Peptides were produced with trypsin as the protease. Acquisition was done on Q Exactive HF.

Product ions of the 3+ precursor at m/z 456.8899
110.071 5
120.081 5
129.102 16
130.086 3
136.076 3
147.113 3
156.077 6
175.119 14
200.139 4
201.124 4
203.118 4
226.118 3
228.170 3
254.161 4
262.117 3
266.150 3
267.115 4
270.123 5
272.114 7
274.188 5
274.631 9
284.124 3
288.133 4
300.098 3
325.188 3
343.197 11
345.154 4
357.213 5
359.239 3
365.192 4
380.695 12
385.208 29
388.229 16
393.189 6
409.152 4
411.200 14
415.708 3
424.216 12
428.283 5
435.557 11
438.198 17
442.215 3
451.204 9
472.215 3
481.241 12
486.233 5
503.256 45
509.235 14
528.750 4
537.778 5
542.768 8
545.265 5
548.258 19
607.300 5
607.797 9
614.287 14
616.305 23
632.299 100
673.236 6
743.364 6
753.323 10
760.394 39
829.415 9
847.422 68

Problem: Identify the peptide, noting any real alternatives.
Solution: M[Oxidation]FNLSKEDNVR (confident, 99%)

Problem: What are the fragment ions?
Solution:
Imm-F	120.081
y1	175.119
int(LS)	201.124
int(FN)	262.117
a2	267.115
y2	274.188
b3-CH4SO	345.154
y3	388.229
b3	409.152
y7^2+	424.216
p-CH4SO^3+	435.557
y4-NH3	486.233
y4	503.256
y9^2+	537.778
y5-H2O	614.287
y5	632.299
y6-NH3	743.364
y6	760.394
y7-H2O	829.415
y7	847.422

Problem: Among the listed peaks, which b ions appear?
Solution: b3.

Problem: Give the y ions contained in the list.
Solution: y1, y2, y3, y4, y5, y6, y7 and y9.

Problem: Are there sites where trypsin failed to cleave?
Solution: It contains 1, located after K6.